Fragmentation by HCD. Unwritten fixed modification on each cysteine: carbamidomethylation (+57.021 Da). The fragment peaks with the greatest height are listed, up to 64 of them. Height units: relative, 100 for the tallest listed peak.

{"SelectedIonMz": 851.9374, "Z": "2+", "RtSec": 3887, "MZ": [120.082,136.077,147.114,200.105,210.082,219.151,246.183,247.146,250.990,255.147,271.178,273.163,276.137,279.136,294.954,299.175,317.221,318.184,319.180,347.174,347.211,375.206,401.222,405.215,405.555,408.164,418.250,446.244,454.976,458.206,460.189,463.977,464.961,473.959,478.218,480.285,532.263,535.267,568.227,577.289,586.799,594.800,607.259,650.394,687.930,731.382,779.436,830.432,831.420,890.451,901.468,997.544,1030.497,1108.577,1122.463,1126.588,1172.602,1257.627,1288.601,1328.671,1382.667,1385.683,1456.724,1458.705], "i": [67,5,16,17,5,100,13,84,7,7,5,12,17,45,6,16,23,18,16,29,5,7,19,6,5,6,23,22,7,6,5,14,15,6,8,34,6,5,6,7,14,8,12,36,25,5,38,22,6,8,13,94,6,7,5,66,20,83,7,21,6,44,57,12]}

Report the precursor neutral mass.
1701.860 Da, from (m/z − 1.00728) × 2.

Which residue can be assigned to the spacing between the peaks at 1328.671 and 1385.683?
A difference of 57.012 is observed; it matches glycine (G), residue mass 57.021.

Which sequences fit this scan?
- VFAGAMEFAEGLYAVK [0.99]

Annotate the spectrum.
[(120.082, "imm(F)"), (136.077, "imm(Y)"), (147.114, "y(1)"), (200.105, "int. AGA"), (219.151, "a(2)"), (246.183, "y(2)"), (247.146, "b(2)"), (276.137, "int. FAG"), (317.221, "y(3)"), (318.184, "b(3)"), (347.174, "int. FAGA"), (347.211, "a(4)"), (375.206, "b(4)"), (405.215, "int. GLYA"), (408.164, "int. MEF"), (418.250, "a(5)"), (446.244, "b(5)"), (480.285, "y(4)"), (577.289, "b(6)"), (650.394, "y(6)"), (779.436, "y(7)"), (997.544, "y(9)"), (1108.577, "y(10)-18"), (1126.588, "y(10)"), (1257.627, "y(11)"), (1328.671, "y(12)"), (1385.683, "y(13)"), (1456.724, "y(14)")]